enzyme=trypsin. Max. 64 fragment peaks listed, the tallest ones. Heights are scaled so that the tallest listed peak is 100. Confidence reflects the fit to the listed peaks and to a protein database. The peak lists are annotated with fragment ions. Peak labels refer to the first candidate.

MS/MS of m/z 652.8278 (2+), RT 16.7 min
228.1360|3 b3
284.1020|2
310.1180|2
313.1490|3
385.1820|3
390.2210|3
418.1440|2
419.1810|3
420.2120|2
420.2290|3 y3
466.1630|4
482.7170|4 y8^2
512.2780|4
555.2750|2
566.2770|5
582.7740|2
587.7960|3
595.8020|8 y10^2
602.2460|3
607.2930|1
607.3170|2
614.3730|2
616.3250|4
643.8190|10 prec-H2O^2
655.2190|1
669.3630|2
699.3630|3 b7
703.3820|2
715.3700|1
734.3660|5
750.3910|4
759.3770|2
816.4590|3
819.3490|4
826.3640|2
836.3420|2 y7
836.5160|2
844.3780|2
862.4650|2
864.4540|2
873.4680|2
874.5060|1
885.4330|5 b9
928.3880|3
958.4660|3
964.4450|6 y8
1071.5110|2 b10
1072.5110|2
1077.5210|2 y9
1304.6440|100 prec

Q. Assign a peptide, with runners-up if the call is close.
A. GGLLKDDADWSK (almost certain)

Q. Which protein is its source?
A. Ubiquitin carboxyl-terminal hydrolase (LOC104226433, A0A1U7WPX5, Nicotiana sylvestris), residues 48 to 59; the same sequence is also encoded elsewhere (other genes: 1).

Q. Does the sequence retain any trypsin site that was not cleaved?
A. After K5; 1 in total.